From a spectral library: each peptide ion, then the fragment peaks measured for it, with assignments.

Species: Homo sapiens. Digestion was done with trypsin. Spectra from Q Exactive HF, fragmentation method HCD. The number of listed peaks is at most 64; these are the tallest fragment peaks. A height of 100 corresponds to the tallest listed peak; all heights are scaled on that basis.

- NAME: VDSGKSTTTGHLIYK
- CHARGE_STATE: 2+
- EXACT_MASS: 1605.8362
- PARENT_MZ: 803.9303
# MZ	Relative intensity	assignment
129.102	100.0	y1-18
136.076	3.5	imm Y
138.055	4.2
147.113	12.2	y1
169.098	4.9
173.092	58.3
181.098	16.8
186.076	3.9
186.124	14.9
198.124	4.7
204.086	5.7
205.895	30.2
205.907	43.9
215.103	12.1	b2
216.135	8.7
226.120	4.5
227.103	5.6
242.049	5.0
243.109	4.1
244.129	8.1
260.059	10.7
273.156	11.3	int SGK
292.165	5.0	y2-18
295.094	16.8
303.049	19.8
310.176	37.8	y2
360.188	5.1	int SGKS
407.545	3.6
407.584	4.6
407.617	5.5
407.647	4.5
423.260	11.9	y3
424.136	9.5
487.252	7.0	b5
495.306	3.7
536.258	14.3	b11^2
536.344	6.8	y4
557.271	4.1
574.281	6.6	b6
592.798	5.1	b12^2
630.335	4.4
649.346	4.2	b13^2
660.281	5.2
673.403	6.1	y5
698.347	6.9
730.420	6.8	y6
811.429	9.0
831.476	8.8	y7
932.522	6.8	y8
932.646	5.2
963.973	4.8
1033.560	19.1	y9
1071.504	7.0	b11
1111.535	7.5
1120.603	30.3	y10
1184.596	10.4	b12
1297.680	9.1	b13
1345.884	4.6
Chance of being right: 99%